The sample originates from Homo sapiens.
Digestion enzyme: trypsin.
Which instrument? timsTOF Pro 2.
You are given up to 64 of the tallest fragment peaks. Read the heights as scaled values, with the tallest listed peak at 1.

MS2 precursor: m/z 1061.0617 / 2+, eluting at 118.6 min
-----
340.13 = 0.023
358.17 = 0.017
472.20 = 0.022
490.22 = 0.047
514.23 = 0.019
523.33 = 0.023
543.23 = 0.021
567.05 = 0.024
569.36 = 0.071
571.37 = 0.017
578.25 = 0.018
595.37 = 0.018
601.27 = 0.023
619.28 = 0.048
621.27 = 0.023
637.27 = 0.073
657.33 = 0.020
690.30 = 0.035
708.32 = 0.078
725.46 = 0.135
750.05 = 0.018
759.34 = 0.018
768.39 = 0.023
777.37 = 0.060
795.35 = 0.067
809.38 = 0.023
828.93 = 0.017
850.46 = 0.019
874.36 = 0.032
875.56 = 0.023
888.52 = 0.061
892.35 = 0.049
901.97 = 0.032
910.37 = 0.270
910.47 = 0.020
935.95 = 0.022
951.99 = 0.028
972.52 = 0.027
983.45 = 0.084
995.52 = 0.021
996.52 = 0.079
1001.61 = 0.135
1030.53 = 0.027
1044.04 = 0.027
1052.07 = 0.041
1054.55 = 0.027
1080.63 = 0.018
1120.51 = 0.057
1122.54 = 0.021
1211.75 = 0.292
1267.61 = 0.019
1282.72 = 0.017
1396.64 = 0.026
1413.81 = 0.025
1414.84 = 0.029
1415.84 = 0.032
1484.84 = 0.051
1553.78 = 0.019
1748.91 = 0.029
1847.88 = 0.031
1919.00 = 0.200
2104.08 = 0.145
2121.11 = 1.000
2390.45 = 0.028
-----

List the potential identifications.
TATESFASDPILYRPVAVAL
Estimated probability: 0.99

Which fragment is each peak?
569.36 → y6
725.46 → y7
888.52 → y8
1001.61 → y9
1211.75 → y11
1413.81 → y13
1484.84 → y14
490.22 → b5
637.27 → b6
708.32 → b7
795.35 → b8
910.37 → b9
1120.51 → b11
1396.64 → b13
1748.91 → b16
910.47 → b17^2+
1919.00 → b18
995.52 → b19^2+
472.20 → b5-H2O
619.28 → b6-H2O
690.30 → b7-H2O
892.35 → b9-H2O
1052.07 → precursor-H2O^2+
2121.11 → precursor

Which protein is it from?
Pyruvate kinase PKM (PKM, P14618), residues 93 to 112.

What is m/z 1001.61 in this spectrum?
The signal at m/z 1001.61 corresponds to y9, namely the last 9 residues (LYRPVAVAL), charge 1+.